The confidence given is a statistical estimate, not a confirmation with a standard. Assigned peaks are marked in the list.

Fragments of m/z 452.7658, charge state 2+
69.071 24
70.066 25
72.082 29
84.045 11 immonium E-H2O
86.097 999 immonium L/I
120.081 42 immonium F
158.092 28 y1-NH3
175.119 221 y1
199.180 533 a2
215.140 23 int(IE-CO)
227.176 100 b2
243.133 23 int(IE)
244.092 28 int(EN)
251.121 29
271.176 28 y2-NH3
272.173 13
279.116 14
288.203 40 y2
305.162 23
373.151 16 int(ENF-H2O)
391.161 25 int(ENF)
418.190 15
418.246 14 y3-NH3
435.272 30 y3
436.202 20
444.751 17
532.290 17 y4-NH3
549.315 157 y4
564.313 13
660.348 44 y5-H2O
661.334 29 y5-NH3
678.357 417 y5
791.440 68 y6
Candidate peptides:
* IIENFLR | 99%
Modifications: none
Chemical formula: C42H69N11O11
Monoisotopic mass: 903.5178 Da
Precursor mass error: -0.8 ppm
Intensity explained: 93%
Backbone bonds with an ion: 6 of 6
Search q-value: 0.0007
From protein: Uncharacterized protein (FRAAL2456, Q0RMZ1)
Taxon: Frankia alni
Measured neutral mass: 903.517 Da
Order not fixed by the main ion series: none

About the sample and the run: The sample originates from Frankia alni ACN14a. The sample: strain: ACN14a. Proteolysis was carried out with trypsin. Spectra from Q Exactive.